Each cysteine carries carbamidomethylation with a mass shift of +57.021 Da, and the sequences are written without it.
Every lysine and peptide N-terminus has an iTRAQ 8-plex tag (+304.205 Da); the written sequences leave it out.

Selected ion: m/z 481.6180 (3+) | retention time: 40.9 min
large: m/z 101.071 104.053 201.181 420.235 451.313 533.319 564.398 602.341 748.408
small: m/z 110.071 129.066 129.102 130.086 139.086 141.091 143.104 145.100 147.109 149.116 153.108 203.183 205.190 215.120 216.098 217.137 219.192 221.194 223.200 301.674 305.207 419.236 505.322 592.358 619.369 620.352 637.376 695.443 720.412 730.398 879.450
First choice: DLSQMLK
Confidence in the match: 80%
Other possibilities: DLSQMIK 20%
Ion assignments for the first candidate: 101.071 [imm(Q)]; 104.053 [imm(M)]; 216.098 [int SQ]; 305.207 [whole tag]; 420.235 [b1]; 451.313 [y1]; 505.322 [a2]; 533.319 [b2]; 564.398 [y2]; 592.358 [a3]; 602.341 [b3-H2O]; 620.352 [b3]; 695.443 [y3]; 720.412 [a4]; 730.398 [b4-H2O]; 748.408 [b4]; 879.450 [b5]

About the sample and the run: The sample derives from Capra hircus. The sample: strain: Anhui white goat; material: ovary; itraq mix: prepubertal and pubertal ovaries. The proteins were cleaved with trypsin. The peptides were measured on Q Exactive HF.